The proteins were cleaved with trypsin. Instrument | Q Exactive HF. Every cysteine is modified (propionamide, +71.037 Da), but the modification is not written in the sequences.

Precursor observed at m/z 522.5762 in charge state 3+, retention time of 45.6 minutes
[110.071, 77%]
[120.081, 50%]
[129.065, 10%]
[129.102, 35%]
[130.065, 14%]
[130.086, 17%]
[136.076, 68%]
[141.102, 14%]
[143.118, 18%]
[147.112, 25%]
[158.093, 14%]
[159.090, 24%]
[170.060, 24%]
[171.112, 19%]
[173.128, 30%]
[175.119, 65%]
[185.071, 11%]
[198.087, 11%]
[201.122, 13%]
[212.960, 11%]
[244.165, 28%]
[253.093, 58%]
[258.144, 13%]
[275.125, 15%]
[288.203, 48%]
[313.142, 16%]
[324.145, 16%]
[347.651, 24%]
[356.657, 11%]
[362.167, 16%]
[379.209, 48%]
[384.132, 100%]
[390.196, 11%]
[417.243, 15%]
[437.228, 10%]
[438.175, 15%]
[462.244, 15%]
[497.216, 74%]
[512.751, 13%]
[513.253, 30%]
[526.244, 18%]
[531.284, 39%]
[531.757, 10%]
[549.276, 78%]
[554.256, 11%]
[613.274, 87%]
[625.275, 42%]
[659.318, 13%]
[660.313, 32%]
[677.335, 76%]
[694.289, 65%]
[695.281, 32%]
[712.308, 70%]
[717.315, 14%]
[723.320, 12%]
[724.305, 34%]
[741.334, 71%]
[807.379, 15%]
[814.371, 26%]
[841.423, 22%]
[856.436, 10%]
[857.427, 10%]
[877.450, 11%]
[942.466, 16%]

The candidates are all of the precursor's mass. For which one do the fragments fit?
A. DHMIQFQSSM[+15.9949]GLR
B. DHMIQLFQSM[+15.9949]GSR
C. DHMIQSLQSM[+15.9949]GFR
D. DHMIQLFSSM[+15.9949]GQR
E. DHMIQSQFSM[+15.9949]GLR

Option: C; peptide: DHMIQSLQSM[+15.9949]GFR.

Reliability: 99%
Marked peaks: 110.07 H immonium, 120.08 F immonium, 158.09 y_1-17, 173.13 SL-28 internal, 175.12 y_1, 201.12 SL internal, 253.09 b_2, 313.14 b_5^2, 347.65 b_6-18^2, 356.66 b_6^2, 362.17 y_6-18^2, 379.21 y_3, 384.13 b_3, 462.24 y_4-64, 497.22 b_4, 526.24 y_4, 549.28 y_5-64, 613.27 y_5, 625.28 b_5, 677.34 y_6-64, 695.28 b_6-17, 712.31 b_6, 723.32 y_6-18, 724.31 y_6-17, 741.33 y_6, 807.38 b_7-18, 877.45 y_8-64